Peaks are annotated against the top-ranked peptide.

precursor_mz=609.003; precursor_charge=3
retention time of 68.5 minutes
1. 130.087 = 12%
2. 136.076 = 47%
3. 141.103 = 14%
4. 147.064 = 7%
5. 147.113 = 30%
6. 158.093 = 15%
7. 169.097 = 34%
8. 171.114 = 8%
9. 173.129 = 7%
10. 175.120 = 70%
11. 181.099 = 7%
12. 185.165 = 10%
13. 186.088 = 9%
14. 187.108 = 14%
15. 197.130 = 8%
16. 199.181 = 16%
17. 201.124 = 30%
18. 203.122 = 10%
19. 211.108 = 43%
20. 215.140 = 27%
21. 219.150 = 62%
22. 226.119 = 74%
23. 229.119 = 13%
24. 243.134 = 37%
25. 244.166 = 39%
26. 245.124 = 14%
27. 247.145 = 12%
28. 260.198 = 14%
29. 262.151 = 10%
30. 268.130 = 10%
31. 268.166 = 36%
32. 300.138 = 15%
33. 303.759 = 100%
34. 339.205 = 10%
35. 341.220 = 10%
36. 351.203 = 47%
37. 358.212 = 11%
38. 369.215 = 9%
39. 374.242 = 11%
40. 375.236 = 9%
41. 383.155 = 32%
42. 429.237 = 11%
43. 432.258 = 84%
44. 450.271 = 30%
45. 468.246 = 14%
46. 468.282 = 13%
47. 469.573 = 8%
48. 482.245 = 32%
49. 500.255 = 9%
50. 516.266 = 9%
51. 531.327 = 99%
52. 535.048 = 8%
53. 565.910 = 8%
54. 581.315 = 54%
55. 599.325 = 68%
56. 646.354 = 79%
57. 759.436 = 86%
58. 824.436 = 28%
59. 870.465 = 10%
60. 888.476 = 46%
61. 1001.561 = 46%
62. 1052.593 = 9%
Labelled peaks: 175.120 -> y1 | 262.151 -> y2 | 375.236 -> y3 | 432.258 -> y4 | 531.327 -> y5 | 646.354 -> y6 | 759.436 -> y7 | 888.476 -> y8 | 1001.561 -> y9 | 300.138 -> b3 | 500.255 -> b5 | 599.325 -> b6 | 824.436 -> b8 | 158.093 -> y1-17 | 245.124 -> y2-17 | 358.212 -> y3-17 | 870.465 -> y8-18 | 482.245 -> b5-18 | 581.315 -> b6-18 | 141.103 -> int PA-28 | 169.097 -> int PA | 171.114 -> int AV | 173.129 -> int VT-28 | 197.130 -> int VP | 201.124 -> int VT | 215.140 -> int LE-28 | 226.119 -> int PQ | 229.119 -> int LD | 243.134 -> int LE | 268.166 -> int PAV | 339.205 -> int PQL | 369.215 -> int PAVT | 468.246 -> int PQLE | 468.282 -> int PAVTV
Top candidate: MPAVTVPQLELDVGLSR
Conf.: confident
Could also be: n/a
Calculated monoisotopic mass: 1823.9815 Da; Backbone bonds with an ion: 12 of 16; Protein: Periaxin (PRX, A0A3Q2I4C1); Position in protein: 1171-1187; Stretches of unproven order: M1-A3, V4-T5, P7-Q8

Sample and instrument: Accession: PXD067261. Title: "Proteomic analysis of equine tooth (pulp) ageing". Sample: Equus caballus. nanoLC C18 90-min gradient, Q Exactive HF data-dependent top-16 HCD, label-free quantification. Recorded for this sample: material: dental pulp of cheek tooth; extract: guanidine hydrochloride extract. Proteolysis: trypsin. Spectra from Q Exactive HF.